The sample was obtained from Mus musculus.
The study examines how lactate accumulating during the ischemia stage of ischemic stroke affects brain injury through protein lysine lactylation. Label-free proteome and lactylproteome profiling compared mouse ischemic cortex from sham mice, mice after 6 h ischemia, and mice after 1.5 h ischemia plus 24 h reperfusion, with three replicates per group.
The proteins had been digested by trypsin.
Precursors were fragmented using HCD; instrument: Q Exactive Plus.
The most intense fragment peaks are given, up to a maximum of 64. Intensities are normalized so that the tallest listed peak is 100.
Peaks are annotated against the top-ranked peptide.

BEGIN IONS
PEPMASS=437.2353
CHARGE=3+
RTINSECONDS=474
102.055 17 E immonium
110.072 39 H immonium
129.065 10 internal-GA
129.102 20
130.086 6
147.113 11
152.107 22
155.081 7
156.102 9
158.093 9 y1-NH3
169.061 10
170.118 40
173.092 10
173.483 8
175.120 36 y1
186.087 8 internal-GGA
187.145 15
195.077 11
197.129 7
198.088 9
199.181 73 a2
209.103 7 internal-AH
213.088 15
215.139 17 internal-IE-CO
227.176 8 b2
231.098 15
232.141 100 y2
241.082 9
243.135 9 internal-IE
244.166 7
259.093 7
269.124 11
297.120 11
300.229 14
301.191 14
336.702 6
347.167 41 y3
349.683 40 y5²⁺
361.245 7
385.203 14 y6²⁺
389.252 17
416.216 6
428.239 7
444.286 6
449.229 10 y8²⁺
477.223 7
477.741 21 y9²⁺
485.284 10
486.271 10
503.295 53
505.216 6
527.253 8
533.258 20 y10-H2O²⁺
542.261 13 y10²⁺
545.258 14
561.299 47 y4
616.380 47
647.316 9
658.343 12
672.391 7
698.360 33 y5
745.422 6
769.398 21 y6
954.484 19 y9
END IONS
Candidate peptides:
1) IIEGGAAHK[+86.0368]DGR 0.90
Modifications: hydroxyisobutyrylation on K9 | Molecular formula: C55H92N18O19 | Monoisotopic mass: 1308.6786 Da | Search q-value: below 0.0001 | Order not fixed by the main ion series: G5-A6